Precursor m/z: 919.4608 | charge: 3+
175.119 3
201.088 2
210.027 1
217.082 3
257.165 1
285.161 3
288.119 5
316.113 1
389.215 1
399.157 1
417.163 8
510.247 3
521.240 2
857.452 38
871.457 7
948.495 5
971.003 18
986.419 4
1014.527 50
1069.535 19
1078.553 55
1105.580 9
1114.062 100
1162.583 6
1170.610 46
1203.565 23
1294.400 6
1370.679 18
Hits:
#1 TDAEIAQSAEVALSELRDPQKDVDR, probability 90%
Elemental formula: C114H190N34O45
Monoisotopic mass: 2755.3624 Da
Error: -0.7 ppm
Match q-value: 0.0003
Observed mass: 2755.361 Da
Fragment matches: 175.119 -> y1; 201.088 -> int AE; 217.082 -> b2; 288.119 -> b3; 316.113 -> int DAE; 389.215 -> y3; 399.157 -> b4-H2O; 417.163 -> b4; 857.452 -> y7; 971.003 -> y17²⁺; 1014.527 -> y18²⁺; 1069.535 -> y19-H2O²⁺; 1078.553 -> y19²⁺; 1114.062 -> y20²⁺; 1170.610 -> y21²⁺

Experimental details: Source organism: Chlamydomonas reinhardtii. Lipid droplets were isolated from nitrogen-starved Chlamydomonas reinhardtii wild type and two abhd1 insertional knockout mutants. Label-free proteomics compares the LD protein composition between the mutants and wild type, with three replicates each. The sample: material: isolated lipid droplets; treatment: nitrogen starvation; genotype: wild type. Enzyme used for proteolysis: trypsin. The peptides were measured on Q Exactive HF.